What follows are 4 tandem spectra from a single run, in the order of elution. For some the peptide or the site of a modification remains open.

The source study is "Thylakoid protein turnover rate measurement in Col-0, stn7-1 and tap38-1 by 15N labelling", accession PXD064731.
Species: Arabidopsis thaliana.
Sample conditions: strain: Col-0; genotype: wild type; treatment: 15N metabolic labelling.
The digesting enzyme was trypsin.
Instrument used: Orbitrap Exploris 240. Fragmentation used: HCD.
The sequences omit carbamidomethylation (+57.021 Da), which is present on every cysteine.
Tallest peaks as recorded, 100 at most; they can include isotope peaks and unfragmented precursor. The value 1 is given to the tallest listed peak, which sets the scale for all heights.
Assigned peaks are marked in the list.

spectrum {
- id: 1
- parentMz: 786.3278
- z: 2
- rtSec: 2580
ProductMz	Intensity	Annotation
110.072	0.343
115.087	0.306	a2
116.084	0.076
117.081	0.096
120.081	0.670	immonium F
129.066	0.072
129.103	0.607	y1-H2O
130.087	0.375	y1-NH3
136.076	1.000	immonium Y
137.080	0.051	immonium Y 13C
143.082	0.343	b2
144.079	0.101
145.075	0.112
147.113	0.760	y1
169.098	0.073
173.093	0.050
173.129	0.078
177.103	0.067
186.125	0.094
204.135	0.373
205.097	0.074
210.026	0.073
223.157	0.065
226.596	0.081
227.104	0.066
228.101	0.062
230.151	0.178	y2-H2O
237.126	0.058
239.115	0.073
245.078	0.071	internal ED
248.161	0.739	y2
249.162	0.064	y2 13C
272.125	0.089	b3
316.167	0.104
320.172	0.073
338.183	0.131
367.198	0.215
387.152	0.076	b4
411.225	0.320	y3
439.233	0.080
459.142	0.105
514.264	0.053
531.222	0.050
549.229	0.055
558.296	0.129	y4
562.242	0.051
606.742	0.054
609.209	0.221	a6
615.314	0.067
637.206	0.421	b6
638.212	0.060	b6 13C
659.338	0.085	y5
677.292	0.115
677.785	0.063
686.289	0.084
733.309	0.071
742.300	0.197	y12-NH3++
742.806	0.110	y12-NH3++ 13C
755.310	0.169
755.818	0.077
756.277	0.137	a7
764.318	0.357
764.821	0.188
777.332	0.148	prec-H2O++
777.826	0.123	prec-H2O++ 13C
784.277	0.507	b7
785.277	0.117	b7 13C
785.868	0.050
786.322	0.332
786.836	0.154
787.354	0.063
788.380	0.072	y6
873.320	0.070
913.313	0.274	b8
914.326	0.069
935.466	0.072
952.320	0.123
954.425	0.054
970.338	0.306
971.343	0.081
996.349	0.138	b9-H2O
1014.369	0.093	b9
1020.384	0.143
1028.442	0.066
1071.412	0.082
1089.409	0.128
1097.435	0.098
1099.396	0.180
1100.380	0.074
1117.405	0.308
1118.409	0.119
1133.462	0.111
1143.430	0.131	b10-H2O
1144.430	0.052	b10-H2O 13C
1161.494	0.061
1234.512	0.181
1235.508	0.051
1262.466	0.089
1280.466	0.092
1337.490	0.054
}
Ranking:
#1 AAEDPEFETFYTK with an aluminium ion in place of three protons (+23.958 Da) (unlocalised), 90%
Taxon: Arabidopsis thaliana
Neutral mass: 1570.641 Da

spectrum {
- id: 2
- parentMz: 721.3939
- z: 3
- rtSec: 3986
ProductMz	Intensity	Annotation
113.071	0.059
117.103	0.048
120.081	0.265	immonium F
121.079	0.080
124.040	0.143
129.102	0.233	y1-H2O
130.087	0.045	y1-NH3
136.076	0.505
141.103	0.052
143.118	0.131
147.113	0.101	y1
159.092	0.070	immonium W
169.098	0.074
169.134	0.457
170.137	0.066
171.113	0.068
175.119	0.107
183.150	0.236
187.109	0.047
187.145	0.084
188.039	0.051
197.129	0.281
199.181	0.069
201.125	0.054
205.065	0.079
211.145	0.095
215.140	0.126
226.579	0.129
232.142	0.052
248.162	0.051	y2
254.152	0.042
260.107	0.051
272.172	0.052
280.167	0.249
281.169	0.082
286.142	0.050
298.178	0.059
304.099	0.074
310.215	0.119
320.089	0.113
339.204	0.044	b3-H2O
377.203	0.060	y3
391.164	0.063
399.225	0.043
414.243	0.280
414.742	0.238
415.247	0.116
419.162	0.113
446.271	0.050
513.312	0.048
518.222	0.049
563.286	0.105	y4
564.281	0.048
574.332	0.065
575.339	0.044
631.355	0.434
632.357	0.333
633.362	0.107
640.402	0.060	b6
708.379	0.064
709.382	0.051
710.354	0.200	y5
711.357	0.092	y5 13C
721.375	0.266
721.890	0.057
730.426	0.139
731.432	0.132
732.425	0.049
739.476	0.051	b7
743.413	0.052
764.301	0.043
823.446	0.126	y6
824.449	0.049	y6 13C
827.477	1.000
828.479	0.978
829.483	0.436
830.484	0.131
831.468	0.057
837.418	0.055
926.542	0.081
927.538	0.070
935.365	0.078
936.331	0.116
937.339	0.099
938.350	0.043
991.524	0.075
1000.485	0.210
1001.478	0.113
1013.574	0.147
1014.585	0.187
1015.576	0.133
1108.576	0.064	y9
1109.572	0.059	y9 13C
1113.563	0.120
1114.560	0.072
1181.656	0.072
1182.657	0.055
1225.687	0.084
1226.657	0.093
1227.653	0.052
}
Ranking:
#1 LKDLGLVGEQGDIIFWETK with an M+1 precursor, 85%
Modifications: none
Monoisotopic mass: 2160.1467 Da
Bond coverage: 9 of 18
Neutral mass: 2161.160 Da (M+1 peak)

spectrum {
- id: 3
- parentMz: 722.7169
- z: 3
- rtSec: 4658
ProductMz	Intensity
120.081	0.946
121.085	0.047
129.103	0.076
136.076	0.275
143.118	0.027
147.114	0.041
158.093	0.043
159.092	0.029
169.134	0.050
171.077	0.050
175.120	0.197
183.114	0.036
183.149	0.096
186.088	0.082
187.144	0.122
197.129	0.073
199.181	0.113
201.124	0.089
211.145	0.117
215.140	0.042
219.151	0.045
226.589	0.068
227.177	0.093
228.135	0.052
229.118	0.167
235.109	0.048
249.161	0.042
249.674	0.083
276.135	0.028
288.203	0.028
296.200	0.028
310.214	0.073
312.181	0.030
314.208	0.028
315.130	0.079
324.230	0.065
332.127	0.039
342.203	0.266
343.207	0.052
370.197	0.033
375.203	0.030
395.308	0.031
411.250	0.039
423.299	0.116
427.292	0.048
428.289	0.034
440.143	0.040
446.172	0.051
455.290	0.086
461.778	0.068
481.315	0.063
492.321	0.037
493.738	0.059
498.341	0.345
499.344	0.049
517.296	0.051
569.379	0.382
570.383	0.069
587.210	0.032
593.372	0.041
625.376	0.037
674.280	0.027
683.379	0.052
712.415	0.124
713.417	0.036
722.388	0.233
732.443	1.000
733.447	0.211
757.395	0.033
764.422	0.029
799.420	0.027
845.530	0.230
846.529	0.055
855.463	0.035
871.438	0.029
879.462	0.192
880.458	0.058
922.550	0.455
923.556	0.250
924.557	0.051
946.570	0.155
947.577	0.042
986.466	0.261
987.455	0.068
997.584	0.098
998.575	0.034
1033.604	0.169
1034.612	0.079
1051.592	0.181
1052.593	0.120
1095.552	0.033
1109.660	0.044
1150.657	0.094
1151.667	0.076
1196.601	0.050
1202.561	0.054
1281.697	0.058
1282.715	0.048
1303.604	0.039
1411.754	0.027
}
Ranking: unassigned
Neutral mass: 2165.129 Da

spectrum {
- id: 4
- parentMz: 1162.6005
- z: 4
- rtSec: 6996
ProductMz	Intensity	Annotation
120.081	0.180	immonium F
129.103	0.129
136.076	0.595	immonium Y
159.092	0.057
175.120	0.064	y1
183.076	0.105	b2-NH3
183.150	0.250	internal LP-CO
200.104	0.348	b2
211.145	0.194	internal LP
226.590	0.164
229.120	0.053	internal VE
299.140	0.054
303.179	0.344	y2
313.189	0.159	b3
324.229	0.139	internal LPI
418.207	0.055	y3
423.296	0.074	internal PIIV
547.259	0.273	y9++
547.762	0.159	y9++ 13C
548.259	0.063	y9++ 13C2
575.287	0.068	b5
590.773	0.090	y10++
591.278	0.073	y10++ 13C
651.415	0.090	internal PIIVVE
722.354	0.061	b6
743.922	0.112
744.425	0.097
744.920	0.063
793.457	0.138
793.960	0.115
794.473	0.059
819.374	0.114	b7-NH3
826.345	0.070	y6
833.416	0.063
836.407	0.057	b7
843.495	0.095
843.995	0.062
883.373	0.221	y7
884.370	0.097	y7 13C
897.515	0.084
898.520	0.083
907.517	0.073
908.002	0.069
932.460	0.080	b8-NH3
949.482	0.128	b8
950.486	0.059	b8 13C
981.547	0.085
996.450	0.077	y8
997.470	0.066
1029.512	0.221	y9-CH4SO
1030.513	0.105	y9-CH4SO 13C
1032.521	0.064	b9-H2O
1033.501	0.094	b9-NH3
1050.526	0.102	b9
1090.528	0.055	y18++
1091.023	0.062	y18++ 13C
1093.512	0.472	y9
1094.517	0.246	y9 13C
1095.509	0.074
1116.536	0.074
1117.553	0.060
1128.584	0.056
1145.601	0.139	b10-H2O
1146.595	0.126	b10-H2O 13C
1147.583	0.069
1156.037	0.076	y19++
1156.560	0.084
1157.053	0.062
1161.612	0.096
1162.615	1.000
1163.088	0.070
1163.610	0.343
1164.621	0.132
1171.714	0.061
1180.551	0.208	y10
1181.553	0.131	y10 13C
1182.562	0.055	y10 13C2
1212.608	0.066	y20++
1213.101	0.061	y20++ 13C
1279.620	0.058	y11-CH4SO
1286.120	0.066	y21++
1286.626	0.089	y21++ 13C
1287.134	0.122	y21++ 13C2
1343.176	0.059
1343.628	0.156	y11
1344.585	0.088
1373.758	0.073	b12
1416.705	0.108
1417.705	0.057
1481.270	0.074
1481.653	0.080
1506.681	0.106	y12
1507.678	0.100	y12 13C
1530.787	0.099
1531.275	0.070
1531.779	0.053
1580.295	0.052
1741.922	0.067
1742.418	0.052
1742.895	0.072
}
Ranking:
#1 AQLFDFNLTLPIIVVEFLFLMFALDKVYYSPLGNFM(ox)DQR with an M+3 precursor, 99%
Modifications: oxidation on M36
Monoisotopic mass: 4643.3888 Da
Bond coverage: 22 of 38
Neutral mass: 4646.373 Da (M+3 peak)